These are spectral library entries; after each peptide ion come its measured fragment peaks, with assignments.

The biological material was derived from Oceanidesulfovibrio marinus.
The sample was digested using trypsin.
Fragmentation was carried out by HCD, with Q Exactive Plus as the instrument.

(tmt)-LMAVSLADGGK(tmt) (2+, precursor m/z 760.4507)
110.071 520
112.112 154
159.091 67
169.133 401
178.061 128
197.128 482
207.124 52
230.170 438 tag ion
235.118 97
239.113 47
247.177 67
248.180 999
249.098 58
267.108 161
299.061 68
306.192 112
315.258 69 a(1)
334.187 455
343.253 175 b(1)
364.161 114
376.275 478 y(1)
412.161 49
430.171 49
435.234 109
463.229 518
474.294 109 b(2)
490.318 274 y(3)
527.223 55
545.331 128 b(3)
598.298 49
605.346 53 y(4)
621.342 83
626.293 272
644.401 135 b(4)
676.381 74 y(5)
677.884 84
695.695 236
703.023 170
711.386 342
728.045 270
731.432 65 b(5)
739.376 81
743.404 82
751.444 68 precursor-H2O(2+)
755.065 143
771.414 85
771.914 595
796.397 60
826.414 99
828.456 426
876.496 126 y(7)
909.488 75
909.988 668
965.500 81
974.509 538
975.565 54 y(8)
1030.580 98 b(8)
1043.039 232
1046.603 53 y(9)
1177.643 81 y(10)
1295.648 57
1361.767 62
1362.769 92
1364.773 67
Chance of being right: 0.99